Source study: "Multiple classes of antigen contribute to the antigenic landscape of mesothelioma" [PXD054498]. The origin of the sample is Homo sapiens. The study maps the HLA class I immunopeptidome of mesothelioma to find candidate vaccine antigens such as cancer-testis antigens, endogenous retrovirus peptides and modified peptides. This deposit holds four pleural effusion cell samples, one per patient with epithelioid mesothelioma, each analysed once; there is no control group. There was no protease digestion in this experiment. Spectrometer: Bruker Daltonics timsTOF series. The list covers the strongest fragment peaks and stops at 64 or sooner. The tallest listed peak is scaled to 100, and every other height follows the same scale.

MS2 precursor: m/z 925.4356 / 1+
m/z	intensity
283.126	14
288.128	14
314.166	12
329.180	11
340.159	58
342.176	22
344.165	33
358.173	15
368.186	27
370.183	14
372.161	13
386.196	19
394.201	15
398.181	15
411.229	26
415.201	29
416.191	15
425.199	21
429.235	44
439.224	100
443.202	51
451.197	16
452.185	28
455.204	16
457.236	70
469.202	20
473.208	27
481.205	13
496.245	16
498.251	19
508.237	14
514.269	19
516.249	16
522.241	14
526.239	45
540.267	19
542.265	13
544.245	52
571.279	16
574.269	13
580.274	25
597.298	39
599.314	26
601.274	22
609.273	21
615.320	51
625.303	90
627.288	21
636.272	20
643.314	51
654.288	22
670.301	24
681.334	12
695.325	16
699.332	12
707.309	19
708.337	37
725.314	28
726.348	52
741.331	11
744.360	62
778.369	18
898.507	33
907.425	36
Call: TVAGGAWTY (prob. 99%)
Modifications: none | Chemical formula: C43H60N10O13 | Theoretical neutral mass: 924.4341 Da | Mass error: -6.3 ppm | Matched intensity: 44% | Backbone bonds with an ion: 7 of 8 | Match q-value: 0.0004 | Source protein: Large ribosomal subunit protein eL43 (RPL37A, P61513) | Protein positions: 63-71 | Observed mass: 924.428 Da
Fragment ions: y2 = 283.126; b4 = 329.180; b5-18 = 368.186; internal GGAW = 372.161; b5 = 386.196; internal GAWT = 416.191; a6 = 429.235; b6-18 = 439.224; y3-18 = 451.197; b6 = 457.236; y3 = 469.202; a7 = 615.320; b7-18 = 625.303; y6-18 = 636.272; b7 = 643.314; y6 = 654.288; y7-18 = 707.309; y7 = 725.314; b8-18 = 726.348; b8 = 744.360; prec-18 = 907.425